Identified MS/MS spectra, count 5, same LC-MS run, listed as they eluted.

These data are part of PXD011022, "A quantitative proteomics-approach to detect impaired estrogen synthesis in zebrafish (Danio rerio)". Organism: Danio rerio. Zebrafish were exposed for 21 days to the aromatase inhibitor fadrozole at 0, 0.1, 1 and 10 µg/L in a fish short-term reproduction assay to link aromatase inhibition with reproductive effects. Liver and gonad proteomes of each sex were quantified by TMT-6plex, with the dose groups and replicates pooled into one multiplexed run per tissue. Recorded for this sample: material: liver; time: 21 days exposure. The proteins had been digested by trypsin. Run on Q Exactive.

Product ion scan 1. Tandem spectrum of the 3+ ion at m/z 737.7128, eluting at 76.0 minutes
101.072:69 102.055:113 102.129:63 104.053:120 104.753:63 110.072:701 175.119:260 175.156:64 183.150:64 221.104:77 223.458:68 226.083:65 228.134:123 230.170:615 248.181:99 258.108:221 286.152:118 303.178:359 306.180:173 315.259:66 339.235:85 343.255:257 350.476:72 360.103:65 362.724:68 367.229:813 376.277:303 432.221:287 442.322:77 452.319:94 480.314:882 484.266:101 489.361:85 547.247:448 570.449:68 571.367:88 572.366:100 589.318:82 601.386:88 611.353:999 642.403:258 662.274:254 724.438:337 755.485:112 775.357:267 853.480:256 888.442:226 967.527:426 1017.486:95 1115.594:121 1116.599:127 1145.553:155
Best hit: (+229.16)-HIMIENVQELLDDEQR
Reliability: 99%
Not ruled out: none
Elemental formula: C91[13C]4H156N25[15N]O32S; Cleavages seen: 15 of 15; Precursor neutral mass: 2210.117 Da
Fragment matches: 101.072 immonium Q; 102.055 immonium E; 104.053 immonium M; 110.072 immonium H; 175.119 y1; 228.134 int VQ; 230.170 cleaved tag; 258.108 int QE; 286.152 y2-NH3; 303.178 y2; 306.180 b3 2+; 339.235 a1; 360.103 int DDE; 362.724 b4 2+; 367.229 b1; 432.221 y3; 452.319 a2; 480.314 b2; 484.266 b6 2+; 547.247 y4; 589.318 b8-NH3 2+; 611.353 b3; 662.274 y5; 724.438 b4; 775.357 y6; 853.480 b5; 888.442 y7; 967.527 b6; 1017.486 y8; 1145.553 y9

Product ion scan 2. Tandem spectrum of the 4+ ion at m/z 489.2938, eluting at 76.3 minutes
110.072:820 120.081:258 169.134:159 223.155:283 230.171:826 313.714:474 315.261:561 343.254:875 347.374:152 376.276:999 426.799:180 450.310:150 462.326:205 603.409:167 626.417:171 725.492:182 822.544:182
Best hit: (+229.16)-IFLEDNGLPVHIK(+229.16) as its M+1 isotope
Reliability: 98%
Not ruled out: none
Elemental formula: C86[13C]8H151N19[15N]2O23; Cleavages seen: 6 of 12; Precursor neutral mass: 1953.146 Da (M+1 peak)
Fragment matches: 110.072 immonium H; 120.081 immonium F; 230.171 cleaved tag; 313.714 y3 2+; 315.261 a1; 343.254 b1; 376.276 y1; 462.326 a2; 603.409 b3; 626.417 y3; 725.492 y4; 822.544 y5

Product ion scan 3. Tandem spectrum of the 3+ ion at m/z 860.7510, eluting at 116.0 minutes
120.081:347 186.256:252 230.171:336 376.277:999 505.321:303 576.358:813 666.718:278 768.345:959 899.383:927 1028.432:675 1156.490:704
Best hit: (+229.16)-YMEDMEQVFEITQEAEK(+229.16) as its M+2 isotope
Reliability: 90%
Not ruled out: none
Elemental formula: C107[13C]8H178N22[15N]2O38S2; Cleavages seen: 7 of 16; Precursor neutral mass: 2579.231 Da (M+2 peak)
Fragment matches: 120.081 immonium F; 230.171 cleaved tag; 376.277 y1; 505.321 y2; 576.358 y3; 768.345 b4; 899.383 b5; 1028.432 b6; 1156.490 b7

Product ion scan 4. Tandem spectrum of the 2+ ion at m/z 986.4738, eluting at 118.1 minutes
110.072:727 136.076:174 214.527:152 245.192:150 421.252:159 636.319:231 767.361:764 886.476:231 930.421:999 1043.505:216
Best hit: (+229.16)-DFSGMYIHPVGFEML
Reliability: 85%
Not ruled out: none
Elemental formula: C89[13C]4H135N18[15N]O24S2; Cleavages seen: 4 of 14; Precursor neutral mass: 1970.933 Da
Fragment matches: 110.072 immonium H; 136.076 immonium Y; 636.319 b4; 767.361 b5; 930.421 b6; 1043.505 b7

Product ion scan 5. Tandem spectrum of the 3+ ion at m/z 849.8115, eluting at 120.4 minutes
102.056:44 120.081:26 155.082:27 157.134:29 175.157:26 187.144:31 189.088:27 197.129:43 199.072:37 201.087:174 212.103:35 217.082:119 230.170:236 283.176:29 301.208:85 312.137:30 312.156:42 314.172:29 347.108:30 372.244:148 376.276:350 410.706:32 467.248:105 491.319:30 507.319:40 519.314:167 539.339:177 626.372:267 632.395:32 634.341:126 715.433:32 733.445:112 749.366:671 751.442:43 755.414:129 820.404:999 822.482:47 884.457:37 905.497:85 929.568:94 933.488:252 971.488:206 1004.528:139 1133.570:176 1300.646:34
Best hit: (+229.16)-AAFITPVPGGVGPMTVAMLMK(+229.16) as its M+1 isotope
Reliability: 99%
Not ruled out: none
Elemental formula: C111[13C]8H198N24[15N]2O28S3; Cleavages seen: 10 of 20; Precursor neutral mass: 2546.413 Da (M+1 peak)
Fragment matches: 120.081 immonium F; 212.103 int PGG; 230.170 cleaved tag; 301.208 b1; 372.244 b2; 376.276 y1; 491.319 a3; 507.319 y2; 519.314 b3; 632.395 b4; 715.433 b5-H2O; 733.445 b5; 751.442 y4; 822.482 y5; 929.568 b7